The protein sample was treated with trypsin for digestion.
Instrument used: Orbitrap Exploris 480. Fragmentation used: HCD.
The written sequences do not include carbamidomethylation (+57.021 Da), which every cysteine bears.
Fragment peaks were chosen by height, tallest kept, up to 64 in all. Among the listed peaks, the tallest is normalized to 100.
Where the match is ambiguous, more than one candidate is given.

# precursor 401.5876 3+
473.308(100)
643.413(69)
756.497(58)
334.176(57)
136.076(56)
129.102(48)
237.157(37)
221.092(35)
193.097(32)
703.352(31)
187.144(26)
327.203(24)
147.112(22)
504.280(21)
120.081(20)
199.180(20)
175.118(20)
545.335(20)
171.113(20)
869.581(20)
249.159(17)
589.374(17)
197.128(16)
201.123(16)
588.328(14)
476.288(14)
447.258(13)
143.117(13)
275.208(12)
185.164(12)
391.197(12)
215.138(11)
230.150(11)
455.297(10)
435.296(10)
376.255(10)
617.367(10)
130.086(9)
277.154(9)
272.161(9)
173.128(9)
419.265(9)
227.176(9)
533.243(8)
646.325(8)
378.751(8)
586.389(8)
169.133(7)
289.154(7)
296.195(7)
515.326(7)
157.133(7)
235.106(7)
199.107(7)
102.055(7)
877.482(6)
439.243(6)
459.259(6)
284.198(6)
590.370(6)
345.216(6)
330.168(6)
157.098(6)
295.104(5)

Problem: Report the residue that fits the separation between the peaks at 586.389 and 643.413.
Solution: The observed gap, 57.024, agrees with the residue mass of glycine (G), 57.021.

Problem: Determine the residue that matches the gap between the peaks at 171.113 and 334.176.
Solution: Delta = 163.063; match: tyrosine (Y) (residue mass 163.063).

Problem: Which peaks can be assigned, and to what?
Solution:
ion	m/z
y1 +K	147.11
y2 +K	275.21
y3 +T	376.26
y4 +P	473.31
y4++	237.16
y5 +L	586.39
y6 +G	643.41
y7 +L	756.50
y7++	378.75
y8 +L	869.58
y8++	435.30
y10++ +GY	545.34
b2 +IG	171.11
b3 +Y	334.18
b4 +L	447.26
b6 +LG	617.37
y1-H2O	129.10
y1-NH3	130.09
y4-H2O	455.30
a2	143.12
a4	419.27
a6	589.37
internal GY-CO	193.10
internal PT	199.11
internal LL-CO	199.18
internal GY	221.09
internal LL	227.18
internal TK	230.15
internal YL-CO	249.16
internal YL	277.15
internal LLG	284.20
internal PTK	327.20
Imm-Y	136.08

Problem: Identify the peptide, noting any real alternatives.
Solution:
#1 IGYLLGLPTKK (99%)

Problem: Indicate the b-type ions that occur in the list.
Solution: b2, b3, b4 and b6.

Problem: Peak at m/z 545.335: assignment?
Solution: The peak at m/z 545.335 is the ion y10++, which here means the last 10 residues (GYLLGLPTKK), charge 2+.